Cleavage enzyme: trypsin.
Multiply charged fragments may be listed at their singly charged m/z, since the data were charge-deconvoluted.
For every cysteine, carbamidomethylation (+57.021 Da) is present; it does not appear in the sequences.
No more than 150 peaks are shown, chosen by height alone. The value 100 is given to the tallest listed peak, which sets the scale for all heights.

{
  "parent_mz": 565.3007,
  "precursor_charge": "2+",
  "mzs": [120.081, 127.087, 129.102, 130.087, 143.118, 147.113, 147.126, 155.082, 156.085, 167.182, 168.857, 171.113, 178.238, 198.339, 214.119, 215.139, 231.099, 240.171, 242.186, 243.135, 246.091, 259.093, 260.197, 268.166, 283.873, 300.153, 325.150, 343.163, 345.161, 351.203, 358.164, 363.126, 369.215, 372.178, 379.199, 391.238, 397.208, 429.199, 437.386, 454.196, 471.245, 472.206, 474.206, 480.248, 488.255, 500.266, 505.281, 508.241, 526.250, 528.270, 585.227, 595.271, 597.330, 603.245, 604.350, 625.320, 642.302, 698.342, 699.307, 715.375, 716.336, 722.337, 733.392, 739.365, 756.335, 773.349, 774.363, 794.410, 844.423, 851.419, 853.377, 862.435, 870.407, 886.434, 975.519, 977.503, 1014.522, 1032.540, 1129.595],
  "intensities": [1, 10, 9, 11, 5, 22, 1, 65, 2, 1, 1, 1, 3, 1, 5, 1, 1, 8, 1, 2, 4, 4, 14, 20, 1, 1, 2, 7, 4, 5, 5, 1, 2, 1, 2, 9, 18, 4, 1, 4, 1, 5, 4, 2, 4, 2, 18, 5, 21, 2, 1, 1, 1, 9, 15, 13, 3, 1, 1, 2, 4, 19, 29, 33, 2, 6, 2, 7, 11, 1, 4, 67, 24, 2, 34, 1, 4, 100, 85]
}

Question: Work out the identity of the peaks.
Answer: y(1)+ = 147.113; y(2)+ = 260.197; y(3)+ = 391.238; y(4)+ = 505.281; y(5)+ = 604.350; y(6)+ = 733.392; y(7)+ = 862.435; y(8)+ = 975.519; y(9)+ = 1032.540; b(2)+ = 155.082; b(3)+ = 268.166; b(4)+ = 397.208; b(5)+ = 526.250; b(6)+ = 625.320; b(7)+ = 739.365; b(8)+ = 870.407; y(1)-H2O+ = 129.102; y(1)-NH3+ = 130.087; y(2)-H2O+ = 242.186; y(6)-H2O+ = 715.375; y(7)-H2O+ = 844.423; y(9)-H2O+ = 1014.522; b(4)-H2O+ = 379.199; b(5)-H2O+ = 508.241; b(7)-NH3+ = 722.337; b(8)-NH3+ = 853.377; a(2)+ = 127.087; a(3)+ = 240.171; a(4)+ = 369.215; p+ = 1129.595; internal GI-CO = 143.118; internal GI = 171.113; internal VN = 214.119; internal IE-CO = 215.139; internal EE-CO = 231.099; internal IE = 243.135; internal NM = 246.091; internal EE = 259.093; internal GIE = 300.153; internal EVN-H2O = 325.150; internal EVN = 343.163; internal VNM = 345.161; internal EEV = 358.164; internal IEE = 372.178; internal GIEE = 429.199; internal IEEV = 471.245; internal EEVN = 472.206; internal EVNM = 474.206; b(2)+ isotope = 156.085

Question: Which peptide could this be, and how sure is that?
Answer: PGIEEVNMIK, firm, 99%

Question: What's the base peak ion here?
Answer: The peak at m/z 1032.540 belongs to y(9)+, i.e. the last 9 residues (GIEEVNMIK), charge 1+.

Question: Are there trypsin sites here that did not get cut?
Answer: Missed cleavages: none.

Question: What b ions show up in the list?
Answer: b2, b3, b4, b5, b6, b7 and b8.